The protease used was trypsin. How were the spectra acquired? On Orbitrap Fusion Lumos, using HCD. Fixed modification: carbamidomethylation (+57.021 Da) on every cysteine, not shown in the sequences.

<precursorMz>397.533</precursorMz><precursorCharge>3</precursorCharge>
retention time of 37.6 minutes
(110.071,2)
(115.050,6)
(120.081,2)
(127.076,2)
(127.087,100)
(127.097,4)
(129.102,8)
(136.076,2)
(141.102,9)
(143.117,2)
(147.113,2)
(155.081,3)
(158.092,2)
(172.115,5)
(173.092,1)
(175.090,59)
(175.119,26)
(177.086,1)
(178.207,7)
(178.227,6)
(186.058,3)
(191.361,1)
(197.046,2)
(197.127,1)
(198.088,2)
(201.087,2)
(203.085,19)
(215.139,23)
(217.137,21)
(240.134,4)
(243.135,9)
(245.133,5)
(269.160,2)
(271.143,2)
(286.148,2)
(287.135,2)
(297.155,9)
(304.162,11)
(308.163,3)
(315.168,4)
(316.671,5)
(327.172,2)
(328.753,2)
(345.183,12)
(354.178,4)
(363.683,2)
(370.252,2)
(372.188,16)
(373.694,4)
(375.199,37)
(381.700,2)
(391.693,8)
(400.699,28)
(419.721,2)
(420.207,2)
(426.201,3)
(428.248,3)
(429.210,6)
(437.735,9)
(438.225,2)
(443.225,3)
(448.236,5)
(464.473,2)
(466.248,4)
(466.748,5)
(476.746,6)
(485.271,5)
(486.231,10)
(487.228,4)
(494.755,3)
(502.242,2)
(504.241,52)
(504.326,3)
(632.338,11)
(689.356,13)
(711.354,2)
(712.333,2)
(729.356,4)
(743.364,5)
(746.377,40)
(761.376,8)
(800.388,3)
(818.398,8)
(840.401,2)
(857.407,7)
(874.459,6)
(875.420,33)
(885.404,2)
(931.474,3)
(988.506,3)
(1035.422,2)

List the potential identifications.
AMLEK[GG]EAER 99%

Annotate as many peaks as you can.
ion	m/z
y1+	175.119
y2+	304.162
y3+	375.199
y4+	504.241
y5+	746.377
y5++	373.694
y6+	875.420
y7+	988.506
y7++	494.755
b2+	203.085
y1-NH3+	158.092
y2-H2O+	286.148
y2-NH3+	287.135
y4-H2O+	486.231
y5-NH3+	729.356
y6-H2O+	857.407
y6-H2O++	429.210
a2+	175.090
internal-EA-CO	173.092
internal-EA	201.087
internal-LE-CO	215.139
internal-ML-CO	217.137
internal-LE	243.135
internal-ML	245.133
internal-EK[GG]-H2O	354.178
internal-EK[GG]	372.188
internal-K[GG]EA	443.225
internal-LEK[GG]	485.271

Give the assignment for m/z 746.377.
Identity of m/z 746.377: y5+ - the last 5 residues (KEAER), charge 1+.

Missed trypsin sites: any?
It has none.

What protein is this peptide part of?
ATP-binding cassette sub-family F member 2 (ABCF2, Q9UG63), residues 170 to 178.

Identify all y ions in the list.
y1, y2, y3, y4, y5, y6 and y7.